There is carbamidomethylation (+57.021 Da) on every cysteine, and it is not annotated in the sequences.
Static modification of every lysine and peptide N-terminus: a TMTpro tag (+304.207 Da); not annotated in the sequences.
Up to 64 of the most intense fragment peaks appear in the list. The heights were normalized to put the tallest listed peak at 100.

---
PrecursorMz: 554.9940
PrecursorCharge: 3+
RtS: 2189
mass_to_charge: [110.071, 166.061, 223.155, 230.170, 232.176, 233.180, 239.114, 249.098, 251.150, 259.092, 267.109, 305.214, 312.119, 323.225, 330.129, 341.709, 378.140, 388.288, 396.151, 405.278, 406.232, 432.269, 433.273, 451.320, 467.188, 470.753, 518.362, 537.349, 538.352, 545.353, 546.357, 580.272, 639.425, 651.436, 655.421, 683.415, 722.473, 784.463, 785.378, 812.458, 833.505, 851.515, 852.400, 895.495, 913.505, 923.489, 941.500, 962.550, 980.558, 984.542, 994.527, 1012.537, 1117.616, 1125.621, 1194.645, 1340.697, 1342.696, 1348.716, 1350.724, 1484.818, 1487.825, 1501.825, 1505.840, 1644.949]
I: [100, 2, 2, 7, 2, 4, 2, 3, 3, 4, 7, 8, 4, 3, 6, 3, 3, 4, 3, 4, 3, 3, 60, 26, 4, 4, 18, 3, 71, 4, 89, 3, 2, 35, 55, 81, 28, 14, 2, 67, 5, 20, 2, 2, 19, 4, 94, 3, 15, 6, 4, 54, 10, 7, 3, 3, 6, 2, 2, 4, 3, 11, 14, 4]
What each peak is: y1 +K = 451.320 | y2 +S = 538.352 | y3 +L = 651.436 | y4 +A = 722.473 | y5 +E = 851.515 | y6 +E = 980.558 | y7 +H = 1117.616 | b1 +Q = 433.273 | b2 +I = 546.357 | b3 +H = 683.415 | b4 +E = 812.458 | b5 +E = 941.500 | b6 +A = 1012.537 | b7 +L = 1125.621 | y5-H2O = 833.505 | y6-H2O = 962.550 | b5-H2O = 923.489 | b6-H2O = 994.527 | b8-H2O = 1194.645 | a1 = 405.278 | a2 = 518.362 | a3 = 655.421 | a4 = 784.463 | a5 = 913.505 | a6 = 984.542 | int IH-CO = 223.155 | int HE-CO = 239.114 | int HE-H2O = 249.098 | int IH = 251.150 | int EE = 259.092 | int HE = 267.109 | int EEA-H2O = 312.119 | int EEA = 330.129 | int HEE-H2O = 378.140 | int HEE = 396.151 | int HEEA = 467.188 | Imm-H = 110.071 | cleaved tag = 305.214
Interpretation: QIHEEALSK [0.99]
Theoretical neutral mass: 1661.9598 Da
Mass error: +0.2 ppm
Cleavages seen: 8 of 8
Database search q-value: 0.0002
Organism: Rattus norvegicus
Precursor neutral mass: 1661.960 Da

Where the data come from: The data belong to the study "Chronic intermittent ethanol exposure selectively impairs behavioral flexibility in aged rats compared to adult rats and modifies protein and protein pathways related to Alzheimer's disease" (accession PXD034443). The sample is from Rattus norvegicus. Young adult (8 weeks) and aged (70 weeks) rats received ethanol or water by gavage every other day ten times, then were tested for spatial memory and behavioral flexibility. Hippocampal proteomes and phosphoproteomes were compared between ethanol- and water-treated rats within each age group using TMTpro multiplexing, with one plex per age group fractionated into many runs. The sample: material: hippocampus; time: aged (70 weeks old at start); tmt mix: ethanol gavage and water gavage rats; fraction: 22. Digested with trypsin. Recorded on Q Exactive HF.